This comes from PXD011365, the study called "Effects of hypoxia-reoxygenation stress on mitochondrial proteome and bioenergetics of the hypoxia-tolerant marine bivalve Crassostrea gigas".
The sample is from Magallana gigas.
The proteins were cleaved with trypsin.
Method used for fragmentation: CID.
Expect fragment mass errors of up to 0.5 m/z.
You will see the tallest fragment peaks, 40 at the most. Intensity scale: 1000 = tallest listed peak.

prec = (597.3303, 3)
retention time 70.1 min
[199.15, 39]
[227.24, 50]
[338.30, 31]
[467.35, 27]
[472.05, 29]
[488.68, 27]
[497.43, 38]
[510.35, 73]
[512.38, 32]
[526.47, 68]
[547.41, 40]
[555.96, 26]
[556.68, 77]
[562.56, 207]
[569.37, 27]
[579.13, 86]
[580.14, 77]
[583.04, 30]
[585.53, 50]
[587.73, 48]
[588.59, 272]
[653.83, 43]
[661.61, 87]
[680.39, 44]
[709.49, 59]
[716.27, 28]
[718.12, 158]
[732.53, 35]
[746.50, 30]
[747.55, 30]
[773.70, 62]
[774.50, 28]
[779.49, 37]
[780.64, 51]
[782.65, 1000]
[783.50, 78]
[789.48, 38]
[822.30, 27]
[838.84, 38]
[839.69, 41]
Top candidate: IIEINNQSVVAVPHEK
Reliability: 0.99
Molecular formula: C79H132N22O25
Cleavages seen: 6 of 15
Precursor neutral mass: 1788.969 Da
Residues whose order the peaks leave open: N5-V9, A11-V12, P13-K16
Identified fragments:
a2: 199.15
b2: 227.24
b3-H2O: 338.30
y4: 510.35
b10++: 555.96
y12++: 661.61
y13++: 718.12
y7: 779.49
y14++: 782.65